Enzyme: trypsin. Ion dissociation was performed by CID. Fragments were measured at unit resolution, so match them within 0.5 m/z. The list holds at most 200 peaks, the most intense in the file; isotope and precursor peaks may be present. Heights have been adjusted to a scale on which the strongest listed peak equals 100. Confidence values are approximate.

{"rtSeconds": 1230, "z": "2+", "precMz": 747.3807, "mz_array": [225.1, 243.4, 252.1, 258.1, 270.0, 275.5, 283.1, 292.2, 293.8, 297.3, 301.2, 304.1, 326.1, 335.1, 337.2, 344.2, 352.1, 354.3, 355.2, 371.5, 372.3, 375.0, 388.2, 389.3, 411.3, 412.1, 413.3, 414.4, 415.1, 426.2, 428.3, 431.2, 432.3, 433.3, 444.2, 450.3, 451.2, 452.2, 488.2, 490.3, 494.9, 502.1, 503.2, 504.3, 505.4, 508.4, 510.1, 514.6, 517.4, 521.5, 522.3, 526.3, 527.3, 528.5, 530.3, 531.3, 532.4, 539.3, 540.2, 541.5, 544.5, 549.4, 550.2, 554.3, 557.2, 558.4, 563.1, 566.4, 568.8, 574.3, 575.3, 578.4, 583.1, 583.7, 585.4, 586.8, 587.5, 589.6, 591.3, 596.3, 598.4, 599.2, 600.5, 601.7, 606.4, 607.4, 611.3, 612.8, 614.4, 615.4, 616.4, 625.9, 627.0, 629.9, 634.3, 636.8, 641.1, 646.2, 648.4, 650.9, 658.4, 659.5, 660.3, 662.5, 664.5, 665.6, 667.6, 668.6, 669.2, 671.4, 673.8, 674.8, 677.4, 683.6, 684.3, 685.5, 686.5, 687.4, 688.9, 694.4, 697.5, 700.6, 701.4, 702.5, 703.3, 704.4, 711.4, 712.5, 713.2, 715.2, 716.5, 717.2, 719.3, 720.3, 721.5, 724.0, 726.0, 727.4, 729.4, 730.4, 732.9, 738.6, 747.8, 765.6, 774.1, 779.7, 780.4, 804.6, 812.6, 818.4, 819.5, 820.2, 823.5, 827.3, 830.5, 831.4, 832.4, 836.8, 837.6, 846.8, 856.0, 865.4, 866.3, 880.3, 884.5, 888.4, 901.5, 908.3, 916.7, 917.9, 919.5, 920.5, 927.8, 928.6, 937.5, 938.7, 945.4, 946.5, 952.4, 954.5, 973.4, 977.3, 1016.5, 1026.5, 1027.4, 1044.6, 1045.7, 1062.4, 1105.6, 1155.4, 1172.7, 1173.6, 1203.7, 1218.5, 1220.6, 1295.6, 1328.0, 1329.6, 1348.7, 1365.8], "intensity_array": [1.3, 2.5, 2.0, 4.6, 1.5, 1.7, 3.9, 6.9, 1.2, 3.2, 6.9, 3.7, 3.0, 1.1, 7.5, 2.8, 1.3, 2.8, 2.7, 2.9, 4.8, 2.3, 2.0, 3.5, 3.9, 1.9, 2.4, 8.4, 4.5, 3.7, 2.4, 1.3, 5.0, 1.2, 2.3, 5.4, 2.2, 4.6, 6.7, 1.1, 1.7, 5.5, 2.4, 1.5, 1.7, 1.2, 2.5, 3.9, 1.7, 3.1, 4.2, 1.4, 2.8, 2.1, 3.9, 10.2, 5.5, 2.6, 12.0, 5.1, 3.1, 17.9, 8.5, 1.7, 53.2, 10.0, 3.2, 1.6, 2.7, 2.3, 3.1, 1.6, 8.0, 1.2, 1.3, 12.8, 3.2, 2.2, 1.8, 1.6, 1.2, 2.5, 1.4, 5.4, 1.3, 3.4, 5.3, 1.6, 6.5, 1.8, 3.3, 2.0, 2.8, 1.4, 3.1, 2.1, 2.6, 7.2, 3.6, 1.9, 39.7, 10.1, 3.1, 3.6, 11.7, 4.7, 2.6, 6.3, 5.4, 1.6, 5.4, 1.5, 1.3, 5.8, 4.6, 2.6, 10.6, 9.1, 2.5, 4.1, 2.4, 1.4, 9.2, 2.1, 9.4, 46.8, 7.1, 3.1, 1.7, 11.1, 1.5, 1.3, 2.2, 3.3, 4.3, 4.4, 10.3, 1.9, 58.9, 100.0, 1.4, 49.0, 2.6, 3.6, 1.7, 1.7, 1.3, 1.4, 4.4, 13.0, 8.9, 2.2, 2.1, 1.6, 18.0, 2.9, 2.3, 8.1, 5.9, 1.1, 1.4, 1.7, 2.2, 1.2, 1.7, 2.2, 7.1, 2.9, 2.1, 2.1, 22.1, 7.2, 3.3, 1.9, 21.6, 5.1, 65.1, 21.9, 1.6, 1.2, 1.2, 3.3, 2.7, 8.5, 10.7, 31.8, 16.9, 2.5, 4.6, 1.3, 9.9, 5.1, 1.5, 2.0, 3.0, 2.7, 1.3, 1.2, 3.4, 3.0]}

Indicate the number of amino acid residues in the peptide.
The peptide has 14 residues.

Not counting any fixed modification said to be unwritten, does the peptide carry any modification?
No, there is none to report.

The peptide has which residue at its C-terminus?
K (lysine).

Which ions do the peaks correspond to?
304.1 b3-H2O
372.3 y3-NH3
389.3 y3
432.3 b4-H2O
450.3 b4
451.2 b4 13C
531.3 b5-H2O
539.3 y5-H2O
549.4 b5
557.2 y5
586.8 y11++
658.4 y6
659.5 y6 13C
664.5 b6
665.6 b6 13C
729.4 y7
738.6 precursor-H2O++
818.4 b8-H2O
819.5 b8-H2O 13C
830.5 y8
831.4 y8 13C
919.5 b9-H2O
937.5 b9
938.7 b9 13C
945.4 y9
946.5 y9 13C
1044.6 y10
1045.7 y10 13C
1105.6 b11
1172.7 y11
1173.6 y11 13C

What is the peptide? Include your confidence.
GTYKVDTATPANQK
Certainty: 0.99

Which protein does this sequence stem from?
Flagellin (hag, P02968), residues 140 to 153.

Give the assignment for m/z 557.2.
The ion y5 accounts for m/z 557.2: the last 5 residues (PANQK), charge 1+.

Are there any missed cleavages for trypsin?
After K4; 1 in total.

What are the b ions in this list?
b4, b5, b6, b9 and b11.